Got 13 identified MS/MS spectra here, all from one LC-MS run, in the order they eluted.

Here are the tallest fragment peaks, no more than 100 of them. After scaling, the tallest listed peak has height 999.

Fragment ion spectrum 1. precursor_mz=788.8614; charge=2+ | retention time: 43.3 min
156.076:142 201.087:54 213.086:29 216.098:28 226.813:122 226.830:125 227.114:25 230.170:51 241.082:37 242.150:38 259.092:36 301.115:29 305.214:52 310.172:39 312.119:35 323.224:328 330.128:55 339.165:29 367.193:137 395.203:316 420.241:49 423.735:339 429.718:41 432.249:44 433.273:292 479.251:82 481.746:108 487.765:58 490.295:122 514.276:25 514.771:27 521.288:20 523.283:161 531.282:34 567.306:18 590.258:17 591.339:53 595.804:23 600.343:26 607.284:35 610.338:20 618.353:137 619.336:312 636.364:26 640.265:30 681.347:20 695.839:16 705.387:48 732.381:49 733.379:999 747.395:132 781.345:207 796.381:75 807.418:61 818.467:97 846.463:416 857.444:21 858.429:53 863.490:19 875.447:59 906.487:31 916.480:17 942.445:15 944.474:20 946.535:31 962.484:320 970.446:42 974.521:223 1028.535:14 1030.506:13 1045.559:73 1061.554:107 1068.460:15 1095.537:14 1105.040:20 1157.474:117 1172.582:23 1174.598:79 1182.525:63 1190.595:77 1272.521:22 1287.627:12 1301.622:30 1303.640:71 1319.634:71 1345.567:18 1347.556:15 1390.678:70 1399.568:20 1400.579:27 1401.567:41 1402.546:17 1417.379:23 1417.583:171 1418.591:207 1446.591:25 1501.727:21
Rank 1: (+304.21)-DFNDSSPDYGR (good)
Formula: C61[13C]7H98N16[15N]2O25
Theoretical neutral mass: 1575.7126 Da
Share of listed intensity explained: 13%
Assignments: {"395.203": "y3", "781.345": "y7", "1157.474": "y10", "796.381": "b4", "1182.525": "b8", "305.214": "whole tag", "420.241": "b1", "970.446": "b6", "607.284": "y5", "681.347": "b3", "567.306": "b2", "1345.567": "b9", "590.258": "y5-NH3", "942.445": "a6"}

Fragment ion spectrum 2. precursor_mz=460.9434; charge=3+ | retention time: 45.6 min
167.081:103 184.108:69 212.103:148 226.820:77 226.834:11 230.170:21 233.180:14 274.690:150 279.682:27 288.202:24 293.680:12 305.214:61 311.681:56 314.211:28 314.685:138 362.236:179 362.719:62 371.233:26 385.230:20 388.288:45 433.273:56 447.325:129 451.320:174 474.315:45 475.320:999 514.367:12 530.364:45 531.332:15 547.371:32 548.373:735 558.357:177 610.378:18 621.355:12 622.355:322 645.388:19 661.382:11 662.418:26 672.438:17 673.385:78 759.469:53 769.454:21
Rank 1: (+304.21)-GLM(+15.99)PNPK(+304.21) (firm)
Formula: C49[13C]14H107N11[15N]4O16S
Theoretical neutral mass: 1379.8092 Da
Share of listed intensity explained: 77%
Assignments: {"475.320": "b2", "548.373": "y2", "622.355": "b3", "362.236": "b1", "558.357": "b3-CH4SO", "451.320": "y1", "274.690": "y2^2", "212.103": "int PN", "447.325": "a2", "184.108": "int PN-CO", "305.214": "whole tag", "759.469": "y4", "530.364": "y2-H2O", "662.418": "y3", "769.454": "b5-CH4SO", "645.388": "y3-NH3"}

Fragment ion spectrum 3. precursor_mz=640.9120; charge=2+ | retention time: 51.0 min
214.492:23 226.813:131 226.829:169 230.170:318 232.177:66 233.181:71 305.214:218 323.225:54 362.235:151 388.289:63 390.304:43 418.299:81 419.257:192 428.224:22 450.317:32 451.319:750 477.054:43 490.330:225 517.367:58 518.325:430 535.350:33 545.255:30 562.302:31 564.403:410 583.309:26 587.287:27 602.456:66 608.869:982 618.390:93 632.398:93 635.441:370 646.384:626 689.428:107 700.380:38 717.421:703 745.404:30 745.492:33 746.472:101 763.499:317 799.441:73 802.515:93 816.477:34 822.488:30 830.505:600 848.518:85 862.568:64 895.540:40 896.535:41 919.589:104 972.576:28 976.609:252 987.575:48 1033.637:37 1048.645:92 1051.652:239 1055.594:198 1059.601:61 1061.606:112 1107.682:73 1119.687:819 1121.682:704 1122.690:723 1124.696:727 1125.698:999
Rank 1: (+304.21)-GGVQALK(+304.21) (firm)
Formula: C45[13C]14H103N11[15N]4O15
Theoretical neutral mass: 1279.8109 Da
Share of listed intensity explained: 42%
Assignments: {"451.319": "y1", "717.421": "b5", "646.384": "b4", "830.505": "b6", "518.325": "b3", "564.403": "y2", "635.441": "y3", "763.499": "y4", "490.330": "a3", "305.214": "whole tag", "419.257": "b2", "362.235": "b1", "689.428": "a5", "919.589": "y6", "746.472": "y4-NH3", "802.515": "a6", "618.390": "a4", "632.398": "prec-NH3^2", "862.568": "y5", "745.492": "y4-H2O"}

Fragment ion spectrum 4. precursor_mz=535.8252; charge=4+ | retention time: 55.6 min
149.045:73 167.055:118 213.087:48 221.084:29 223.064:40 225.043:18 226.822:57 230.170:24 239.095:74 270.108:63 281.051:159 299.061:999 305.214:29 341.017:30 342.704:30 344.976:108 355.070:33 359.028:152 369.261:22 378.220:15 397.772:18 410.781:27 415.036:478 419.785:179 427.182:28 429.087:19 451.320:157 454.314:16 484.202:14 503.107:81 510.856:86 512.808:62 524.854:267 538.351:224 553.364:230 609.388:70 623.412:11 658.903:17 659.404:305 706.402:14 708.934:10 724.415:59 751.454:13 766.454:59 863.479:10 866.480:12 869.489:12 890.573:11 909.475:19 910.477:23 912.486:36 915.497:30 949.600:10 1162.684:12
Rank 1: (+304.21)-K(+304.21)TPLGPDVDASK(+304.21) (firm)
Formula: C77[13C]21H165N17[15N]6O28
Theoretical neutral mass: 2139.2721 Da
Share of listed intensity explained: 37%
Assignments: {"659.404": "b7^2", "524.854": "b4^2", "553.364": "b5^2", "538.351": "y2", "419.785": "b2^2", "451.320": "y1", "609.388": "y3", "270.108": "int GPD", "766.454": "b9^2", "724.415": "y4", "305.214": "whole tag", "427.182": "int PDVD", "410.781": "b2-H2O^2", "369.261": "b1^2", "706.402": "y4-H2O", "708.934": "b8^2"}

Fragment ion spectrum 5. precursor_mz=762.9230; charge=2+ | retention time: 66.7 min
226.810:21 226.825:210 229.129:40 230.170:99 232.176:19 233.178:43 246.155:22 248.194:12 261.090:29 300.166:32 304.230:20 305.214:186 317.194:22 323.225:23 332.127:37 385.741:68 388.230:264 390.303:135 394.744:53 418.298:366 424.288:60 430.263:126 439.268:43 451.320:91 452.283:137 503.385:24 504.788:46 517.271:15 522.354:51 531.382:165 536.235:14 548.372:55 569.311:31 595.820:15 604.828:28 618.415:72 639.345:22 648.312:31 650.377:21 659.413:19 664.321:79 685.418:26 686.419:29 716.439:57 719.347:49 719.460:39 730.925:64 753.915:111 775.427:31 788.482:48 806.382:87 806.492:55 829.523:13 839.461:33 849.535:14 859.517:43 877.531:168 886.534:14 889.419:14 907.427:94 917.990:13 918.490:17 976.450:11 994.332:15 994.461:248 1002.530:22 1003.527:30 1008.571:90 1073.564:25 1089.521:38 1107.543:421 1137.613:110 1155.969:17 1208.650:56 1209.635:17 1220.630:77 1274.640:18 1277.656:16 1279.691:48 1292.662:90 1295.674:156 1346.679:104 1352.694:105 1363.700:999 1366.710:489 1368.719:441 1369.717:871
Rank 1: (+304.21)-LLSTSAMEAAAR (firm)
Formula: C58[13C]7H114N16[15N]2O21S
Theoretical neutral mass: 1523.8302 Da
Share of listed intensity explained: 37%
Assignments: {"1107.543": "y11", "418.298": "b1", "388.230": "y4", "994.461": "y10", "305.214": "whole tag", "877.531": "b6", "531.382": "b2", "390.303": "a1", "753.915": "prec-H2O^2", "1137.613": "b8", "907.427": "y9", "1008.571": "b7", "806.382": "y8", "618.415": "b3", "1208.650": "b9", "806.492": "b5", "719.347": "y7", "788.482": "b5-H2O", "1279.691": "b10", "859.517": "b6-H2O", "229.129": "y2-NH3", "719.460": "b4", "332.127": "int AME", "300.166": "y3-NH3", "648.312": "y6", "503.385": "a2", "317.194": "y3", "246.155": "y2", "517.271": "y5", "849.535": "a6", "889.419": "y9-H2O", "976.450": "y10-H2O"}

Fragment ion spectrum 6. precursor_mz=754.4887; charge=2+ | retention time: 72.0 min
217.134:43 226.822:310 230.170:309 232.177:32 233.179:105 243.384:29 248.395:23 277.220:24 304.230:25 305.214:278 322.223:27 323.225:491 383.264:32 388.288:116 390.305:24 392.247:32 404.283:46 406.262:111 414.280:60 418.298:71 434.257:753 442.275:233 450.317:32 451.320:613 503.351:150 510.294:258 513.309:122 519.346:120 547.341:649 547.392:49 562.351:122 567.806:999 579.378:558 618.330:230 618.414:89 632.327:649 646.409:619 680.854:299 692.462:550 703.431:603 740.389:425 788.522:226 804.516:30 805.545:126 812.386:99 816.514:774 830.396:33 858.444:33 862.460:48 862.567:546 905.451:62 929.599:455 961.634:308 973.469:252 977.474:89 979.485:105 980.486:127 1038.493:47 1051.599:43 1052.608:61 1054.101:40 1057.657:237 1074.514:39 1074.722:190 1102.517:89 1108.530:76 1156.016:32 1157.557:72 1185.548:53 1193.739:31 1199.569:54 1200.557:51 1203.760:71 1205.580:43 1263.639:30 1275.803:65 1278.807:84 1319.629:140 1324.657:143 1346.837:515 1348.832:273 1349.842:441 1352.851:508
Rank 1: (+304.21)-EIVGIIQK(+304.21) (firm)
Formula: C57[13C]14H124N12[15N]4O18
Theoretical neutral mass: 1506.9631 Da
Share of listed intensity explained: 47%
Assignments: {"816.514": "b5", "434.257": "b1", "547.341": "b2", "646.409": "b3", "451.320": "y1", "703.431": "b4", "579.378": "y2", "692.462": "y3", "862.567": "y5", "929.599": "b6", "961.634": "y6", "305.214": "whole tag", "1057.657": "b7", "788.522": "y4-NH3", "1074.722": "y7", "805.545": "y4", "562.351": "y2-NH3", "519.346": "a2", "406.262": "a1", "618.414": "a3", "383.264": "int IVGI"}

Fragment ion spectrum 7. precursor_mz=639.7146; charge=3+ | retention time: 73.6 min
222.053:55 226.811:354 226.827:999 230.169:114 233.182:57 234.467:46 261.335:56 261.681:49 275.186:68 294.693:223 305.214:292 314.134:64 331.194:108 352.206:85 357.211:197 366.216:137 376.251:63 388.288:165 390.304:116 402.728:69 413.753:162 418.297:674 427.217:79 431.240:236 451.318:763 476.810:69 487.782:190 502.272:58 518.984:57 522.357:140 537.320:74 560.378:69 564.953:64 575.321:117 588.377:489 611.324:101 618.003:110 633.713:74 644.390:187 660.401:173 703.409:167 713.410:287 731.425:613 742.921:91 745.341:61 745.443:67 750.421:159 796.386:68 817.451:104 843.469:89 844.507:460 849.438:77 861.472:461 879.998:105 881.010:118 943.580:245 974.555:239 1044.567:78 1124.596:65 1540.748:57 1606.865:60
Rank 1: (+304.21)-LPESLVLGTDHK(+304.21) (firm)
Formula: C74[13C]14H147N17[15N]4O25
Theoretical neutral mass: 1916.1228 Da
Share of listed intensity explained: 58%
Assignments: {"451.318": "y1", "418.297": "b1", "731.425": "b4", "588.377": "y2", "861.472": "y5", "844.507": "b5", "305.214": "whole tag", "713.410": "b4-H2O", "943.580": "b6", "974.555": "y6", "431.240": "y5^2", "294.693": "y2^2", "487.782": "y6^2", "644.390": "b3", "703.409": "y3", "750.421": "y11^2", "390.304": "a1", "843.469": "y5-H2O", "352.206": "y3^2", "427.217": "int PESL", "537.320": "y7^2", "633.713": "prec-H2O^3", "402.728": "y4^2", "314.134": "int PES"}

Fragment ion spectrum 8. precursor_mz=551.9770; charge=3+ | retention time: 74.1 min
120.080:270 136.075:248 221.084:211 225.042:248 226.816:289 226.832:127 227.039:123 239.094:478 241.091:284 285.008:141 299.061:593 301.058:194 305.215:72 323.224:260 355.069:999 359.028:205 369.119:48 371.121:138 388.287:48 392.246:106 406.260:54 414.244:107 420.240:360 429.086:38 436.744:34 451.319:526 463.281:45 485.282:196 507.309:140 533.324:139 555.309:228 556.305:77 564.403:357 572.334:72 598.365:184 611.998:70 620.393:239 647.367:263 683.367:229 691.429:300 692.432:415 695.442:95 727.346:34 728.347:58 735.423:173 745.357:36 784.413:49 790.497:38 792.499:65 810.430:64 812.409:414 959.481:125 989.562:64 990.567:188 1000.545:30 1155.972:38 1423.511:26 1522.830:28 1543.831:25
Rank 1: (+304.21)-SYQEFMLK(+304.21) (firm)
Formula: C64[13C]14H122N12[15N]4O20S
Theoretical neutral mass: 1652.9093 Da
Share of listed intensity explained: 25%
Assignments: {"451.319": "y1", "812.409": "b4", "564.403": "y2", "120.080": "imm F", "136.075": "imm Y", "683.367": "b3", "555.309": "b2", "959.481": "b5", "392.246": "b1", "695.442": "y3", "305.215": "whole tag", "784.413": "a4"}

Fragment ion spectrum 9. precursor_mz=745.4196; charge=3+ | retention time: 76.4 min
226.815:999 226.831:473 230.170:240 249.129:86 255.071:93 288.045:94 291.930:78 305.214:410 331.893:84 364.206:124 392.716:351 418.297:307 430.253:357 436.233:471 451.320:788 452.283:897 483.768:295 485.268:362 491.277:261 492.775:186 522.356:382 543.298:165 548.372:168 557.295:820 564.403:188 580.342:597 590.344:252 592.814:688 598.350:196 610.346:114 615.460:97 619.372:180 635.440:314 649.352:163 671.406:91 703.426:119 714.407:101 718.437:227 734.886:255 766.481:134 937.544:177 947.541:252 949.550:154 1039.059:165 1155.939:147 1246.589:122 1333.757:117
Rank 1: (+304.21)-ADVHGSLEAINGMLAK(+304.21) (firm)
Formula: C85[13C]14H166N22[15N]4O29S
Theoretical neutral mass: 2233.2386 Da
Share of listed intensity explained: 46%
Assignments: {"557.295": "b8^2", "451.320": "y1", "592.814": "b9^2", "436.233": "b6^2", "305.214": "whole tag", "522.356": "y2", "392.716": "b5^2", "635.440": "y3", "483.768": "b7-H2O^2", "491.277": "b2", "734.886": "b12^2", "590.344": "b3", "492.775": "b7^2", "937.544": "y6", "649.352": "b10^2", "766.481": "y4", "364.206": "b4^2"}

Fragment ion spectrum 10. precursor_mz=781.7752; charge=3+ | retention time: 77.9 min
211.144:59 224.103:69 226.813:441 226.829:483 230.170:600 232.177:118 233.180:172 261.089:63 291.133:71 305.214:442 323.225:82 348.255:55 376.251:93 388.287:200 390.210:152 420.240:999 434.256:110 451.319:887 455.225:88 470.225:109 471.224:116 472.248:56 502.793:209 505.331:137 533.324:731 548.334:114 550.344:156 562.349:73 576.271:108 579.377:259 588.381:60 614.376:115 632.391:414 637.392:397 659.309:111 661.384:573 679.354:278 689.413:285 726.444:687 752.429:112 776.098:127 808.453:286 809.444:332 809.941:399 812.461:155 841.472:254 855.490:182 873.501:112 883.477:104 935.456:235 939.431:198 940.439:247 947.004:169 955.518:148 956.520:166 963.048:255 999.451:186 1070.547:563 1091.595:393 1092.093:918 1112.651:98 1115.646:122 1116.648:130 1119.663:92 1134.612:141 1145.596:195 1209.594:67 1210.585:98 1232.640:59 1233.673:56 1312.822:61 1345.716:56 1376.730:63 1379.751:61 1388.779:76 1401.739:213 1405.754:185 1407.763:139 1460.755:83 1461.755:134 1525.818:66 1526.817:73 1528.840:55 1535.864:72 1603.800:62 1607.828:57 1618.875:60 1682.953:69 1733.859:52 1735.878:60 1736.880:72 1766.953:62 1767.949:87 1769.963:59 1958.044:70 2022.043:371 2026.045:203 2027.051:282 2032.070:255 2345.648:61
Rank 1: (+304.21)-DIQFFDK(+304.21)DFQK(+304.21) (firm)
Formula: C91[13C]21H170N18[15N]6O29
Theoretical neutral mass: 2342.3092 Da
Share of listed intensity explained: 39%
Assignments: {"420.240": "b1", "451.319": "y1", "533.324": "b2", "726.444": "y3", "661.384": "b3", "1070.547": "b6", "305.214": "whole tag", "809.941": "b8^2 M+1", "637.392": "y5^2", "809.444": "b8^2", "808.453": "b4", "579.377": "y2", "841.472": "y4", "947.004": "b10^2", "956.520": "b5 M+1", "955.518": "b5", "505.331": "a2", "776.098": "prec-NH3^3", "562.349": "y2-NH3", "1535.864": "y7", "1682.953": "y8"}
Looks chimeric with: (+304.21)-EVVGPSFNPIYIM(+15.99)ADSGAR/3 at m/z 781.74, with y4 390.210, y6 576.271, b3 632.391, b4 689.413, b6 873.501, y9 999.451, b8 1134.612, y11 1209.594

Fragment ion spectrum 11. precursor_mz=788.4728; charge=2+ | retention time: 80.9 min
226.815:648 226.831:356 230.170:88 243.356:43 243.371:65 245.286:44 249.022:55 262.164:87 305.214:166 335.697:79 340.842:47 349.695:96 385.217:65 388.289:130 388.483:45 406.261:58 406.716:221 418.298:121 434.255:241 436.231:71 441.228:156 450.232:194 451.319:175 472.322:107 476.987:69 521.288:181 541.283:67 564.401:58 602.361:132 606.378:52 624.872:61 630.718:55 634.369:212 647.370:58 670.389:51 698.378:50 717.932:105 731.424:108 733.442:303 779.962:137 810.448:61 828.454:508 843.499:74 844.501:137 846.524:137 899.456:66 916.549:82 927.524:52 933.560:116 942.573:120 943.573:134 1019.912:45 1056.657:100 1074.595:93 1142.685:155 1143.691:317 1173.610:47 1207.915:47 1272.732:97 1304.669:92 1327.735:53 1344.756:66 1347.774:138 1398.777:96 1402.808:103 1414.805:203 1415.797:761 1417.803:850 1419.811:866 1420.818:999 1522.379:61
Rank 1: (+304.21)-ESIVISLQNLR (firm)
Formula: C63[13C]7H123N17[15N]2O21
Theoretical neutral mass: 1574.9316 Da
Share of listed intensity explained: 18%
Assignments: {"733.442": "b4", "434.255": "b1", "634.369": "b3", "521.288": "b2", "305.214": "whole tag", "1142.685": "y10", "779.962": "prec-NH3^2", "846.524": "b5", "943.573": "y8 M+1", "942.573": "y8", "933.560": "b6", "843.499": "y7", "385.217": "y3-NH3", "406.261": "a1", "606.378": "a3"}

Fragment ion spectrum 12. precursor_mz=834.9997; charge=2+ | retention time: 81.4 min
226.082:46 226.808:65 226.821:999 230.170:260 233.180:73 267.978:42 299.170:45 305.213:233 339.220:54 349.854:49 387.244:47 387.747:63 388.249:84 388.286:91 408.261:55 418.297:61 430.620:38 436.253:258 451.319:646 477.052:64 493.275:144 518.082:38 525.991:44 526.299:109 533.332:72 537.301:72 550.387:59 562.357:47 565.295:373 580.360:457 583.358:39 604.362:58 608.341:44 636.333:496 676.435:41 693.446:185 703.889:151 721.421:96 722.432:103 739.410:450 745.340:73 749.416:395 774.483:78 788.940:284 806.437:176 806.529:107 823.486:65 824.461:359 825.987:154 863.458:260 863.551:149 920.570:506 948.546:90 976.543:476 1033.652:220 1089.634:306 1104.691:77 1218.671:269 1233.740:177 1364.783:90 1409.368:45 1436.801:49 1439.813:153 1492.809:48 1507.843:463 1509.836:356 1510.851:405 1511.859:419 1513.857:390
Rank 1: (+304.21)-MEALGGLIEK(+304.21) (firm)
Formula: C62[13C]14H131N13[15N]4O21S
Theoretical neutral mass: 1667.9777 Da
Share of listed intensity explained: 49%
Assignments: {"451.319": "y1", "920.570": "y6", "636.333": "b3", "976.543": "b7", "580.360": "y2", "749.416": "b4", "565.295": "b2", "1089.634": "b8", "1218.671": "b9", "863.458": "b6", "436.253": "b1", "305.213": "whole tag", "1033.652": "y7", "693.446": "y3", "1233.740": "y9", "806.437": "b5", "825.987": "prec-H2O^2", "863.551": "y5", "806.529": "y4", "721.421": "a4", "948.546": "a7", "1104.691": "y8", "537.301": "a2", "408.261": "a1", "299.170": "int ALGG", "608.341": "a3"}

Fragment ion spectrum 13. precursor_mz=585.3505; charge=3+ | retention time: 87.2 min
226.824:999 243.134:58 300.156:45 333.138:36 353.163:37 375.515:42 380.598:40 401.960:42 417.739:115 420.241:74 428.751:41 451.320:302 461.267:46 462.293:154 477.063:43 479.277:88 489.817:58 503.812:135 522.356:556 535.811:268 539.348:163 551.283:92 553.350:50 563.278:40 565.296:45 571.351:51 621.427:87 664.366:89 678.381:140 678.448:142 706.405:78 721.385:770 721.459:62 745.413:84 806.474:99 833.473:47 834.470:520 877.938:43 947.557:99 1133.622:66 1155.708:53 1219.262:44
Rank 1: (+304.21)-DMIGILEGVAK(+304.21) (firm)
Formula: C66[13C]14H138N14[15N]4O22S
Theoretical neutral mass: 1753.0305 Da
Share of listed intensity explained: 50%
Assignments: {"721.385": "b4", "522.356": "y2", "834.470": "b5", "451.320": "y1", "678.448": "y4", "947.557": "b6", "806.474": "a5", "551.283": "b2", "664.366": "b3", "621.427": "y3", "420.241": "b1", "1133.622": "b8", "243.134": "int LE", "300.156": "int LEG"}

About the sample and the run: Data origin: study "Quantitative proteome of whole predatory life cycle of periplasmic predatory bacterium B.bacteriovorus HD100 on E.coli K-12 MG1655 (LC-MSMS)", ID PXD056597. The material is from Bdellovibrio bacteriovorus HD100. Sample conditions: strain: HD100 and K-12 MG1655; material: cell pellet; genotype: wild type; medium: Ca/HEPES buffer. Proteins were cut into peptides with trypsin. The mass spectrometer was Orbitrap Fusion Lumos.